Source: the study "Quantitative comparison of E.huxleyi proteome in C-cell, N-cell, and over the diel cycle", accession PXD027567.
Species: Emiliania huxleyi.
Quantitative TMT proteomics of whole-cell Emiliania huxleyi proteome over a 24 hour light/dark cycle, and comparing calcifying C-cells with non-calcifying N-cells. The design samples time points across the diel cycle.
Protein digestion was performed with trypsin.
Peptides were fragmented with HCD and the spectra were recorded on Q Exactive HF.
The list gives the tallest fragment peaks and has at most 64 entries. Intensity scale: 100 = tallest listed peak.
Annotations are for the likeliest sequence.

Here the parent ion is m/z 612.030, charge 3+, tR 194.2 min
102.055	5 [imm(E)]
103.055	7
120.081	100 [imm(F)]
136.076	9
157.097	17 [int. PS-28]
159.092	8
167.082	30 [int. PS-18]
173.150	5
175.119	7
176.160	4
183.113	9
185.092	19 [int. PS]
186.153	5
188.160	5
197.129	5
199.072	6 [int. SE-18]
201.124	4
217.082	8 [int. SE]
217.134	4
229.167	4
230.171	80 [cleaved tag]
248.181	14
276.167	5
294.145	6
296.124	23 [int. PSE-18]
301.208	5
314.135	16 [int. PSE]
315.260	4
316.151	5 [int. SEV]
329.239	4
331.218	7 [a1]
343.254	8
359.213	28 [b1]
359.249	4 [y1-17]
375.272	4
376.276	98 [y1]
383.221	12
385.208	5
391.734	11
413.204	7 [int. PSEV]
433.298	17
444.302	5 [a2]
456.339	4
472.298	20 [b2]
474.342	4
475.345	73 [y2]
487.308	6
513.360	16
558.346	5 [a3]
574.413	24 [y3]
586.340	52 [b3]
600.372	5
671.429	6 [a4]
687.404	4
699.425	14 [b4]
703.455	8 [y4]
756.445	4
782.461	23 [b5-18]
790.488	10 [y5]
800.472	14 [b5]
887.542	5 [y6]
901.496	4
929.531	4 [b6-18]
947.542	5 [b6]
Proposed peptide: [TMT6plex]-ELNLTFPSEVVK[TMT6plex] - 99%
Modified residues: a TMT 6/10/11-plex tag on the N-terminus and a TMT 6/10/11-plex tag on K12
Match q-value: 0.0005
Protein match: Photosystem I assembly protein Ycf4 (ycf4, Q4G3A9)
Protein positions: 105-116
Taxon: Emiliania huxleyi
Precursor neutral mass: 1833.068 Da
Stretches of unproven order: none